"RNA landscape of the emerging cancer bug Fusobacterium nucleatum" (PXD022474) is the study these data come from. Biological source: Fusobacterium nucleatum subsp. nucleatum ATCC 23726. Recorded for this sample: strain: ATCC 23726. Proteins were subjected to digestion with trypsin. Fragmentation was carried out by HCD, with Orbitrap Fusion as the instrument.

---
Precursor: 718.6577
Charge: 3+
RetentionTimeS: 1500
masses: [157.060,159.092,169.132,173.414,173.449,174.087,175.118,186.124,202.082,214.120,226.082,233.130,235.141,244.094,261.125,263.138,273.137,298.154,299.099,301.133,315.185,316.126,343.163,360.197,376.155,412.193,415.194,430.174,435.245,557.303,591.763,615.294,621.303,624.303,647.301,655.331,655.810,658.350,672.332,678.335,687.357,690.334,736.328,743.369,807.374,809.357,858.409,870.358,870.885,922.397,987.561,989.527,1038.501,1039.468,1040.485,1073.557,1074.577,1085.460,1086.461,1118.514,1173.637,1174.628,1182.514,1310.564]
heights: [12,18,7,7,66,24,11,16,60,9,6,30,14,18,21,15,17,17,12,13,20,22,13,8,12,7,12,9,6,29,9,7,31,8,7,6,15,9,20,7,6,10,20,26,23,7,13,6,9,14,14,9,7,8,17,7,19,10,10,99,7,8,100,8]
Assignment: NSNVENWKPYDAN(deam)GEM(ox)IR (0.99)
Modified residues: deamidation on N13 and oxidation on M16 | Chemical formula: C91H136N26O33S | Calculated mass: 2152.9484 Da | Error: +1.3 ppm | Bonds covered: 12 of 17 | Source protein: Glutathione hydrolase proenzyme (ggt, D5REI2) | Residues: 30-47 | Measured neutral mass: 2152.951 Da | Residues whose order the peaks leave open: N1-S2, E5-W7, G14-E15, M16-I17
Annotation:
175.118 → y_1
435.245 → y_3
621.303 → y_5
736.328 → y_6
807.374 → y_7
922.397 → y_8
1085.460 → y_9
1182.514 → y_10
591.763 → y_10^2+
655.810 → y_11^2+
202.082 → b_2
316.126 → b_3
415.194 → b_4
557.303 → y_5-CH4SO
672.332 → y_6-CH4SO
743.369 → y_7-CH4SO
1118.514 → y_10-CH4SO
647.301 → y_11-NH3^2+
299.099 → b_3-NH3
174.087 → a_2
244.094 → AN(deam)G internal
343.163 → NVE internal
376.155 → PYD internal
430.174 → ENW internal
159.092 → Imm-W
1086.461 → y_9 13C